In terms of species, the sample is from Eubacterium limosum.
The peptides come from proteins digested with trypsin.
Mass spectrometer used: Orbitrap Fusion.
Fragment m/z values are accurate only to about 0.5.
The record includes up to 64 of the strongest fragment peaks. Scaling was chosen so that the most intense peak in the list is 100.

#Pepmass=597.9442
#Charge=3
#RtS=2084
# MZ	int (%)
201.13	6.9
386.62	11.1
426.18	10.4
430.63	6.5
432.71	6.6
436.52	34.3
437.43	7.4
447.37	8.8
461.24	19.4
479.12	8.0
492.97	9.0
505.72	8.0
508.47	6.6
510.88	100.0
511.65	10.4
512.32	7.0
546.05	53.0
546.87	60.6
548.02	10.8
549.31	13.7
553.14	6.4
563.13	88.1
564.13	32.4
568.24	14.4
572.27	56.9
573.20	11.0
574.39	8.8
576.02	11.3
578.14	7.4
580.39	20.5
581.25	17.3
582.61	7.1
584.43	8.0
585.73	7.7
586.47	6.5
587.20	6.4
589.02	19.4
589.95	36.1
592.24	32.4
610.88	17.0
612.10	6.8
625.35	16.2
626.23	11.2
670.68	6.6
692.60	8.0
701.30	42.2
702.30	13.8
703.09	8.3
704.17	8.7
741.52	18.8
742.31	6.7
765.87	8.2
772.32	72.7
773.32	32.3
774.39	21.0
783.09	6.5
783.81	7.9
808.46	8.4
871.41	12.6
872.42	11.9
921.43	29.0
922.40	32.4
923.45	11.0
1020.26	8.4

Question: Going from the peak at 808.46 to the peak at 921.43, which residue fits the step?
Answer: The spacing comes out at 112.97. That corresponds to leucine or isoleucine (L/I), residue mass 113.08.

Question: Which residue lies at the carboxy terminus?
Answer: It is lysine (K).

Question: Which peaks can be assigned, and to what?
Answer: 426.18 (b3); 436.52 (y7^2); 461.24 (b8^2); 479.12 (b4-H2O); 492.97 (y8^2); 510.88 (b9^2); 546.05 (b10^2); 568.24 (a5); 572.27 (y4); 573.20 (y4 isotope); 578.14 (b5-H2O); 592.24 (parent-H2O^3); 610.88 (b11^2); 692.60 (b12^2); 701.30 (y5); 702.30 (y5 isotope); 741.52 (y13^2); 765.87 (b13^2); 772.32 (y6); 773.32 (y6 isotope); 808.46 (b7); 871.41 (y7); 921.43 (b8)

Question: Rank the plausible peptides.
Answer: FYDAVPDIVAEYM[Oxidation]DK (high)

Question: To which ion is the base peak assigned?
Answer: That peak, m/z 510.88, is b9^2: the first 9 residues (FYDAVPDIV), charge 2+.

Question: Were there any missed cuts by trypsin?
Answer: It has none.

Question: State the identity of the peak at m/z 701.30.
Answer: It is y5 at m/z 701.30: the last 5 residues (EYMDK), charge 1+.

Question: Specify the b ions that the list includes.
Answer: b3, b7, b8, b9, b10, b11, b12 and b13.